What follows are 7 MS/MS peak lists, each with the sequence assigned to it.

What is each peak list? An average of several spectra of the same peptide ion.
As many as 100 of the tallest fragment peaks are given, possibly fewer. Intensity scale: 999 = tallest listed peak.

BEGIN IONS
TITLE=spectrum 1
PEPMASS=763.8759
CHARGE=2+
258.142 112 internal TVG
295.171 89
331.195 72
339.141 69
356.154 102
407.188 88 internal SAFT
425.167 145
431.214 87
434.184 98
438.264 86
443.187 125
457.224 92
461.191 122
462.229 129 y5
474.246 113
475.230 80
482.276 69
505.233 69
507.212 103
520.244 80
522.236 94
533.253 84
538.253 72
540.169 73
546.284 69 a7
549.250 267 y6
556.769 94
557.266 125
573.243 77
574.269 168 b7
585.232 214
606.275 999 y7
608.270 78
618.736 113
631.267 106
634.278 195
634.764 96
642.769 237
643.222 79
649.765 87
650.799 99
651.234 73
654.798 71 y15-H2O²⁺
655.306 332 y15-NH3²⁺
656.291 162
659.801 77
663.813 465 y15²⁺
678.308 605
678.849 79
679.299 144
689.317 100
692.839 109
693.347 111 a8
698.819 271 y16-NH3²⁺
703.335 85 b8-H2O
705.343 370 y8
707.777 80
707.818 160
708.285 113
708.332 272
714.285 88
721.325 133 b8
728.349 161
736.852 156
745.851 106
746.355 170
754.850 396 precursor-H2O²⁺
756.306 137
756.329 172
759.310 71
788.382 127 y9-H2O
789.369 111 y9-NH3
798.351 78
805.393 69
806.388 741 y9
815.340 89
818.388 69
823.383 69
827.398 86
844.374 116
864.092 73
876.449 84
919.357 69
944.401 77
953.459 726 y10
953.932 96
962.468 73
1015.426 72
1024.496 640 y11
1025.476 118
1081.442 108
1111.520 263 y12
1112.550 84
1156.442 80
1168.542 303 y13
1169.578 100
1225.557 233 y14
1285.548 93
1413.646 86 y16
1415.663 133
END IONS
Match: ISTGGSAFTVGSGSGNK (very strong)
Bonds covered: 12 of 16; Residues the ladder does not order: G13-K17

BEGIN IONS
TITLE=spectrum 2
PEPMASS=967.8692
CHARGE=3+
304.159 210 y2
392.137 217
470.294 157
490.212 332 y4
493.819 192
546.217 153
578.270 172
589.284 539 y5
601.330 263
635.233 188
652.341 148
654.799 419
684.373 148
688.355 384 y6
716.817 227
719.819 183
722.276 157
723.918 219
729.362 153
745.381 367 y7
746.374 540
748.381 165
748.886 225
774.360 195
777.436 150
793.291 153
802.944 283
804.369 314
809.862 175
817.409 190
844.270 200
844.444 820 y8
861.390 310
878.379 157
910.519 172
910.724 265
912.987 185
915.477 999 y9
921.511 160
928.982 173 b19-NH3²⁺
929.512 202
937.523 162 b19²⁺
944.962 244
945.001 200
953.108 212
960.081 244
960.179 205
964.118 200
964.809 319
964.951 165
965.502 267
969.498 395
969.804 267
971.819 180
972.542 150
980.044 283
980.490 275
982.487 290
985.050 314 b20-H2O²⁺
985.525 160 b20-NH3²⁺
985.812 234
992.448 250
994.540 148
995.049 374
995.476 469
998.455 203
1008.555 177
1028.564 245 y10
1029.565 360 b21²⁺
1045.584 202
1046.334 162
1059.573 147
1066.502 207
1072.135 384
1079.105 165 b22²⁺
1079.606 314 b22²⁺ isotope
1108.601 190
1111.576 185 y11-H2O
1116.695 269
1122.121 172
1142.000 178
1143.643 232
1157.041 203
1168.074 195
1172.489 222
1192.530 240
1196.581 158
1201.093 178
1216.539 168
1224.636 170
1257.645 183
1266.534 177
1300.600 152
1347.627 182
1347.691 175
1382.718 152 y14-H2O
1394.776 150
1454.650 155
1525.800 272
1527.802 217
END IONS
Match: KPPALVVEAVPALSEEAATLAVGVVDAER (strong)
Bonds covered: 8 of 28; Residues the ladder does not order: K1-T19, D26-A27, E28-R29

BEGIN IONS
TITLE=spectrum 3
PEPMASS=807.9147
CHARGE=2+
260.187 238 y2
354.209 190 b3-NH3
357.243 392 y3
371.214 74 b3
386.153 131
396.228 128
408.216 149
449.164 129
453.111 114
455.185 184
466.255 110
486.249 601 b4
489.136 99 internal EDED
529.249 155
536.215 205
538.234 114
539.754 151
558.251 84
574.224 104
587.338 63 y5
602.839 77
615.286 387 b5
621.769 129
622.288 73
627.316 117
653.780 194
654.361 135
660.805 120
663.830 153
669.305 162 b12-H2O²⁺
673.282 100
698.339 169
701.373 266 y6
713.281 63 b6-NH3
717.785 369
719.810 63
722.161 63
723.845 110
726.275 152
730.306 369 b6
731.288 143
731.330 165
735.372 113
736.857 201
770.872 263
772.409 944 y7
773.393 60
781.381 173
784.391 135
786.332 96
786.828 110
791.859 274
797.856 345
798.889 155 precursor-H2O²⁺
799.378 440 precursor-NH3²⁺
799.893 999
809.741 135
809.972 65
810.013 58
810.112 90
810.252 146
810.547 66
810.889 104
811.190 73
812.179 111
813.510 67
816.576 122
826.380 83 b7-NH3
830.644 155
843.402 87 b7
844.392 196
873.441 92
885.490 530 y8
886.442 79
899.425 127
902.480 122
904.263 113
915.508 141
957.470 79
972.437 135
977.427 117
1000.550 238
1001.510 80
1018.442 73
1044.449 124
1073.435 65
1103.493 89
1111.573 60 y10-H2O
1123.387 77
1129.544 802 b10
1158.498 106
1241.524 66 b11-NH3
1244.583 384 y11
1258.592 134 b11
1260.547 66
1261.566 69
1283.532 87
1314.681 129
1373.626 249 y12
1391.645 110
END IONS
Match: KLEDEDIANTEPIK (very strong)
Bonds covered: 11 of 13; Residues the ladder does not order: K1-L2, I13-K14

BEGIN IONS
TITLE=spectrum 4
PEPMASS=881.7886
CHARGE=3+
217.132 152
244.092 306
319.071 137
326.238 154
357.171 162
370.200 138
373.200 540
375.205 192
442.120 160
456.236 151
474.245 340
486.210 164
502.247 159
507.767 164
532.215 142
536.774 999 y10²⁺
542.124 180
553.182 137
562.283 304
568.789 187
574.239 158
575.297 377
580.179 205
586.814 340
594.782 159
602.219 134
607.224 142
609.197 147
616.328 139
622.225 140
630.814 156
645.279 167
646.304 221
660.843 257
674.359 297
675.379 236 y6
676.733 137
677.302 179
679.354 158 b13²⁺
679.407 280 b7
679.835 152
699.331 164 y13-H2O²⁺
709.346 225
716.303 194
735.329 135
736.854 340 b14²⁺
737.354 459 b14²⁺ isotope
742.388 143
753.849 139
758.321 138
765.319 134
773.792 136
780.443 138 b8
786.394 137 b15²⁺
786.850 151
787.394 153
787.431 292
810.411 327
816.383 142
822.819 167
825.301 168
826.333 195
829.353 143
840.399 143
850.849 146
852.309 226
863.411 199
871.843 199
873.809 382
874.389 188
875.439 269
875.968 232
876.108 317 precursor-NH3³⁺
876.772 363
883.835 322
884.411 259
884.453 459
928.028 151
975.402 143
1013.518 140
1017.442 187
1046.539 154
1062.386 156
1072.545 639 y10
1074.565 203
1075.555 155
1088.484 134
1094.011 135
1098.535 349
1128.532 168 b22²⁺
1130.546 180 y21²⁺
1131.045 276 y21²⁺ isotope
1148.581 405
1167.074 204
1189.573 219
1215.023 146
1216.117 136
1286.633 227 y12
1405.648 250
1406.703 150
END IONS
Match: KSPAPVVTIDGYEDVPANDESALKK (strong)
Bonds covered: 8 of 24; Residues the ladder does not order: K1-A4, P5-V7, I9-E13, P16-D19, E20-A22, L23-K25

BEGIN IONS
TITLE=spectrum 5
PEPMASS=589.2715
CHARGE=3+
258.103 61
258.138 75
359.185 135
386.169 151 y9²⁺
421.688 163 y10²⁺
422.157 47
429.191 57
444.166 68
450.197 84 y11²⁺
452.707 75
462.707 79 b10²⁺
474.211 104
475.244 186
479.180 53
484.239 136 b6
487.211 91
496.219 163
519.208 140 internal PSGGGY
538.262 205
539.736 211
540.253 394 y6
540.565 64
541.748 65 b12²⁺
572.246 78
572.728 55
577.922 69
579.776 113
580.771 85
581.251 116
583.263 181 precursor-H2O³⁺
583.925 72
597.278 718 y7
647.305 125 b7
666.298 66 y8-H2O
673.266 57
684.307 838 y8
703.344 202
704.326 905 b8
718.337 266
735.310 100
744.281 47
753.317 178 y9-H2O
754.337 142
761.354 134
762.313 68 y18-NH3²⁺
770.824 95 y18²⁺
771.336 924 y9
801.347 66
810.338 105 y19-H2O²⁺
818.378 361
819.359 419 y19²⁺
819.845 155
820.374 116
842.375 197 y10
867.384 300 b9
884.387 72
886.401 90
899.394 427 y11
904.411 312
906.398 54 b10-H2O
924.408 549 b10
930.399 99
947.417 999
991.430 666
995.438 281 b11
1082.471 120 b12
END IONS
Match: KPSGGGYGYGASSGGGHGGR (very strong)
Bonds covered: 11 of 19; Residues the ladder does not order: S3-G6, G15-R20

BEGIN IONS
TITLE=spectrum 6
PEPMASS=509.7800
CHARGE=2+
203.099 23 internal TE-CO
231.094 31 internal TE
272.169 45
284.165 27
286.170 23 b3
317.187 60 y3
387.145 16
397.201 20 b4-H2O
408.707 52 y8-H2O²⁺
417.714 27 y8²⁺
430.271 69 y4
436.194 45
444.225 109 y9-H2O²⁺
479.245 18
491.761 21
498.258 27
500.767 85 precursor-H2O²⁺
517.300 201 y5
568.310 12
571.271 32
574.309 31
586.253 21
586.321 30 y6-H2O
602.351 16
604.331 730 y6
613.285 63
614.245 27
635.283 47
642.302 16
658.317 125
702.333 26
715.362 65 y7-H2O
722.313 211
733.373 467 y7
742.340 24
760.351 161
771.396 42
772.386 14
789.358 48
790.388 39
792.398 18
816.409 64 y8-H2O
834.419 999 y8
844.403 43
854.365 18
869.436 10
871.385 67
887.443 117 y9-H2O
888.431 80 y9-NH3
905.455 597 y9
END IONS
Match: IATESSLAAR (very strong)
Bonds covered: 7 of 9; Residues the ladder does not order: A8-R10

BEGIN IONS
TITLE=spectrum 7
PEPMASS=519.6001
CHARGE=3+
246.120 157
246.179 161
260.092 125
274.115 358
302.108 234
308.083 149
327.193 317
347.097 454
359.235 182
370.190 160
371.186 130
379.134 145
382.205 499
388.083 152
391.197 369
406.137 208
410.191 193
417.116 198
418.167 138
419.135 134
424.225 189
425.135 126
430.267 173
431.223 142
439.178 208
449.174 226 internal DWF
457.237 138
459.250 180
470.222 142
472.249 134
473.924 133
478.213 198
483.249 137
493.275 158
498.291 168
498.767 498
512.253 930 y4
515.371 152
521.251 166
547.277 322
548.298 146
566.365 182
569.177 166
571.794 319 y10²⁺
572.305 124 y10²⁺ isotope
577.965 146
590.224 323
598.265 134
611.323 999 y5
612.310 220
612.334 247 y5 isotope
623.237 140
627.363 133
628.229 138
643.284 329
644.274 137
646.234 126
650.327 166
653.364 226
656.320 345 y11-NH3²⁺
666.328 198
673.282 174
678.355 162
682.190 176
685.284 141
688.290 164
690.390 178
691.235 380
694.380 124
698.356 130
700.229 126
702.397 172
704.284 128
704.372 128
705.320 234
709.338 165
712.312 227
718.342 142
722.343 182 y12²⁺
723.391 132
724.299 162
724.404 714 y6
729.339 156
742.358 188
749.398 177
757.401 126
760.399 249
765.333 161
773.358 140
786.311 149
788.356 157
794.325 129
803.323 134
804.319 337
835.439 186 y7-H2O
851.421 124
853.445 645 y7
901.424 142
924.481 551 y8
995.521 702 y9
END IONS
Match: LDWFAAELVAEHR (very strong)
Bonds covered: 8 of 12; Residues the ladder does not order: D2-W3, A10-R13

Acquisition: Sample: Zea mays. Fragmentation: CID.